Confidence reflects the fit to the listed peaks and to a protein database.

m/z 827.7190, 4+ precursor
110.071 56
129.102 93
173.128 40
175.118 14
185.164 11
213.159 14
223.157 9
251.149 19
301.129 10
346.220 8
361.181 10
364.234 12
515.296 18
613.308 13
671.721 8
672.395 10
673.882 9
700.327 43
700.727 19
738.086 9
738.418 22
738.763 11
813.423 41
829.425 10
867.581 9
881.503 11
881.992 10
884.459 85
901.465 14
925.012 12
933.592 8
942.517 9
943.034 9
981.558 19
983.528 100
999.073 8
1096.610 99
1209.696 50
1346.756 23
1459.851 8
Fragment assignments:
y1: 175.118
y4: 613.308
y6: 813.423
y7: 884.459
y8: 983.528
y9: 1096.610
y10: 1209.696
y11: 1346.756
y11^2+: 673.882
y12: 1459.851
b4: 515.296
b17^2+: 925.012
b18^2+: 981.558
b20^3+: 738.086
a2: 173.128
internal LV-CO: 185.164
internal LV: 213.159
internal LH-CO: 223.157
internal LH: 251.149
internal WN: 301.129
internal ILH: 364.234
Imm-H: 110.071
b20^3+ 13C: 738.418
Peptide: SIKWNVDSVHAKSLVAILHLLVALSQYFR, probability 0.90
Modified residues: none
Formula: C155H247N41O39
Error: -4.1 ppm
Explained intensity: 71%

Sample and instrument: The sample was obtained from Homo sapiens. Proteins were digested with trypsin. Fragment ions were generated by HCD.